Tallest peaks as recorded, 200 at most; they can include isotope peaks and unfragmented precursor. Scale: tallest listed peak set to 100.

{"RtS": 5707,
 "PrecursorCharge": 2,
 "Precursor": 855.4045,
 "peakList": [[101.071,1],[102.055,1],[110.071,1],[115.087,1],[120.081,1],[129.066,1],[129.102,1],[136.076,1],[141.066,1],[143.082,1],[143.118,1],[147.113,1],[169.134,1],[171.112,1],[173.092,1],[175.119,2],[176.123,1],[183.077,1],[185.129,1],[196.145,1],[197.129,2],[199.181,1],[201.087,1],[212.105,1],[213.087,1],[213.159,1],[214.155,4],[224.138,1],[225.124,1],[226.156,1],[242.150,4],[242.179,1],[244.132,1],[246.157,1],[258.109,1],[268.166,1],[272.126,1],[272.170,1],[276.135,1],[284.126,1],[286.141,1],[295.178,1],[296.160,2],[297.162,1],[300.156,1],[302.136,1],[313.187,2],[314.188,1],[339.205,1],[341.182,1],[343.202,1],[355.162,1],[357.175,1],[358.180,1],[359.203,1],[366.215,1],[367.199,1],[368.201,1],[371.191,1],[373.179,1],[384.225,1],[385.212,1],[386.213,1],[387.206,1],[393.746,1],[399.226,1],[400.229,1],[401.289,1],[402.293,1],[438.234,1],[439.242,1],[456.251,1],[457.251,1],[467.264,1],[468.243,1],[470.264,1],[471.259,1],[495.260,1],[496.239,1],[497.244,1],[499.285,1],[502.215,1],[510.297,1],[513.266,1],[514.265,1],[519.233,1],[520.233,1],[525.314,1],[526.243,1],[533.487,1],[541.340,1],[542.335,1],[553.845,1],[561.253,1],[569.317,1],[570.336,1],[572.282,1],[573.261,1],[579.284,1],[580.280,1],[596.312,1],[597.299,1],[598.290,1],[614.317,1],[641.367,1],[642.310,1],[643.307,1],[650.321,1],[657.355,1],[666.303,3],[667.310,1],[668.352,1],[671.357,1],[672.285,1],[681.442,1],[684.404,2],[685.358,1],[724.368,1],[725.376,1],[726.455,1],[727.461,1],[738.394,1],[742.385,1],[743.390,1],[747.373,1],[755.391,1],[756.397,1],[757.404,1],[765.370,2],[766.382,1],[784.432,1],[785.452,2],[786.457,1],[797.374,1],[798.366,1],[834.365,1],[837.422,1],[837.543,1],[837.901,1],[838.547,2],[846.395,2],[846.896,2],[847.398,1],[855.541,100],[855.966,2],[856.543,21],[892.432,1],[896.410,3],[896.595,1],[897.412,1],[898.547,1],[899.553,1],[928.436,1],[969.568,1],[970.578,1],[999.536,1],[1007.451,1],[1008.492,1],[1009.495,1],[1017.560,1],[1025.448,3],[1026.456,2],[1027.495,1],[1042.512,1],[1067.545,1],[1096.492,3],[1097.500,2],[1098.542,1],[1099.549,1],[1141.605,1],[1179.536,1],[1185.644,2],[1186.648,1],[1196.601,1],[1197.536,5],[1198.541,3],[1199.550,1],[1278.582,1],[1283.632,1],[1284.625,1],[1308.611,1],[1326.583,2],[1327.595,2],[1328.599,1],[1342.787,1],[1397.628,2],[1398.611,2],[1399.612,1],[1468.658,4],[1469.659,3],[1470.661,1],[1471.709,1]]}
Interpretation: QLAAETAEMVFC[+57.0215]SPR
Reliability: 0.99
Runners-up: none in contention
Formula: C72H116N20O24S2
Monoisotopic mass: 1708.7913 Da
Precursor mass error: +1.9 ppm
Intensity explained: 31%
Bond coverage: 13 of 14
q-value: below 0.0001
Precursor neutral mass: 1708.794 Da
Order taken from the database: Q1-L2
Labelled peaks:
175.119 → y1
272.170 → y2
359.203 → y3
519.233 → y4
666.303 → y5
765.370 → y6
896.410 → y7
1025.448 → y8
1096.492 → y9
1197.536 → y10
1326.583 → y11
1397.628 → y12
1468.658 → y13
242.150 → b2
313.187 → b3
384.225 → b4
513.266 → b5
614.317 → b6
685.358 → b7
1007.451 → y8-H2O
1179.536 → y10-H2O
224.138 → b2-H2O
225.124 → b2-NH3
295.178 → b3-H2O
296.160 → b3-NH3
366.215 → b4-H2O
367.199 → b4-NH3
495.260 → b5-H2O
496.239 → b5-NH3
797.374 → b8-NH3
101.071 → a1
214.155 → a2
657.355 → a7
846.395 → p-H2O^2
115.087 → int(AA-CO)
143.082 → int(AA)
173.092 → int(TA)
183.077 → int(AE-H2O)
185.129 → int(LA)
201.087 → int(AE)
272.126 → int(AAE)
284.126 → int(AET-H2O)
302.136 → int(AET)
102.055 → E immonium
120.081 → F immonium
176.123 → y1 M+1
297.162 → b3-NH3 M+1
314.188 → b3 M+1
368.201 → b4-NH3 M+1
497.244 → b5-NH3 M+1
514.265 → b5 M+1
520.233 → y4 M+1
667.310 → y5 M+1
846.896 → p-H2O^2 M+1
847.398 → p-H2O^2 M+2
897.412 → y7 M+1
1026.456 → y8 M+1
1097.500 → y9 M+1
1198.541 → y10 M+1
1199.550 → y10 M+2
1327.595 → y11 M+1
1328.599 → y11 M+2
1469.659 → y13 M+1
1470.661 → y13 M+2

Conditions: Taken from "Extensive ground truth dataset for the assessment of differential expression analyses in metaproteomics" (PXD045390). Proteins were subjected to digestion with trypsin. Run on Orbitrap Exploris 480, fragmented with HCD.